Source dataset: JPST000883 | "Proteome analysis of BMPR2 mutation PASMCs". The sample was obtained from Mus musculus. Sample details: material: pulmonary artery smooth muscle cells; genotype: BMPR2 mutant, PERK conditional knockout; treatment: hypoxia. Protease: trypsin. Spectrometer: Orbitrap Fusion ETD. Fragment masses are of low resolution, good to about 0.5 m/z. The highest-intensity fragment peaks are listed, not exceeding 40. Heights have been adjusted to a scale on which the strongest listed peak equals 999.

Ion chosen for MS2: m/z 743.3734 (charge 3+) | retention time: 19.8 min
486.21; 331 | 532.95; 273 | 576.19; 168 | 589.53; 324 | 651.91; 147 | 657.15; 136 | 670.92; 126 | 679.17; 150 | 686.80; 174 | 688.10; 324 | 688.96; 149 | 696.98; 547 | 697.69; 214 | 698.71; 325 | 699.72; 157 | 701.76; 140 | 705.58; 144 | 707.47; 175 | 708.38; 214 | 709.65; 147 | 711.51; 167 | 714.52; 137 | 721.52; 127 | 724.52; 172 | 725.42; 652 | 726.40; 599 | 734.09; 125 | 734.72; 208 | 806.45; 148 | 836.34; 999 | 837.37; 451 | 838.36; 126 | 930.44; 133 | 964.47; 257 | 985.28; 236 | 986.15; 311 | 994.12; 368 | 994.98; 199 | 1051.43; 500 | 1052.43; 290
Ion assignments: y5 576.19 | y7 +PY 836.34 | y8 +Q 964.47 | y9 +S 1051.43 | y17(2+) 994.12 | b6 725.42 | b9(2+) +SDH 532.95 | b10(2+) +I 589.53 | b12(2+) +SQ 696.98 | b6-H2O 707.47 | b6-NH3 708.38 | y7 13C 837.37 | y9 13C 1052.43
Putative IDs: {"LKQQQVSDHISQPYGSEQR": 0.90}
Mass error: +0.1 ppm; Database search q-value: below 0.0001; From protein: Interleukin-6 receptor subunit beta (Il6st, Q00560); Position in protein: 846-864; Taxon: Mus musculus; Neutral mass: 2227.098 Da